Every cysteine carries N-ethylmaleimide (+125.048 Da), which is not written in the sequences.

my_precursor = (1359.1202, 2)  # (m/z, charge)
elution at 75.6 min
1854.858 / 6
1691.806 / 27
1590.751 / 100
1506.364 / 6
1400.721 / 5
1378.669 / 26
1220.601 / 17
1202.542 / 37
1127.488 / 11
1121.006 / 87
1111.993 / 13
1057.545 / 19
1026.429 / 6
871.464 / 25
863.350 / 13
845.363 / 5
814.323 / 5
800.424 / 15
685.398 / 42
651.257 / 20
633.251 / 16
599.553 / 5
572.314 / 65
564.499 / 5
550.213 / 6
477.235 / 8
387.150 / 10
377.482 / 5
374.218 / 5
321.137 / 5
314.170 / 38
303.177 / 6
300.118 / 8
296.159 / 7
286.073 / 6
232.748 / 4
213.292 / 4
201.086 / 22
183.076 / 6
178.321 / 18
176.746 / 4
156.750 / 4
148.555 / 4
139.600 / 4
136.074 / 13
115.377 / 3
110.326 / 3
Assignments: 303.177 [y2 +QR] | 374.218 [y3 +A] | 572.314 [y5 +PT] | 685.398 [y6 +L] | 800.424 [y7 +D] | 871.464 [y8 +A] | 1057.545 [y9 +W] | 1220.601 [y10 +Y] | 1378.669 [y12 +GT] | 1590.751 [y14 +PD] | 1691.806 [y15 +T] | 1854.858 [y16 +Y] | 1121.006 [y20++] | 1202.542 [y21++ +Y] | 201.086 [b2 +EA] | 314.170 [b3 +L] | 477.235 [b4 +Y] | 1026.429 [b9] | 1127.488 [b10 +T] | 1111.993 [y20-H2O++] | 183.076 [b2-H2O] | 296.159 [b3-H2O] | 845.363 [b8-H2O] | 300.118 [internal PSD] | 387.150 [internal PSDS] | 550.213 [internal PSDSY] | 651.257 [internal PSDSYT] | 136.074 [immonium Y]
Call: EALYPSDSYTPDGTYWADLPTAQR (confidence 99%)
Modified residues: none | Calculated mass: 2716.2293 Da | Precursor error: -1.3 ppm | Cleavages seen: 15 of 23 | Organism: Rhodotorula toruloides | Neutral mass: 2716.226 Da | Order not shown by the fragments: E1-A2, P5-S8, P11-D12, G13-T14, P20-T21, Q23-R24

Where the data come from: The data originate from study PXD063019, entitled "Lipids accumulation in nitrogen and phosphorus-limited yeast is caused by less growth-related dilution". Species in the dataset: Yarrowia lipolytica and Rhodotorula toruloides. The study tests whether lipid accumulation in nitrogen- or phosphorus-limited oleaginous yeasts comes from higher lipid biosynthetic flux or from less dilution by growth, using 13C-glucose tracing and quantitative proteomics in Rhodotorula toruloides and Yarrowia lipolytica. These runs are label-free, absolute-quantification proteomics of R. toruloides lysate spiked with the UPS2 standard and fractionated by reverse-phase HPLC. Experimental condition: strain: IFO0880; material: cells; method: label-free data-dependent acquisition, Orbitrap Fusion Lumos. Protein cleavage by trypsin. Fragmentation was done with HCD.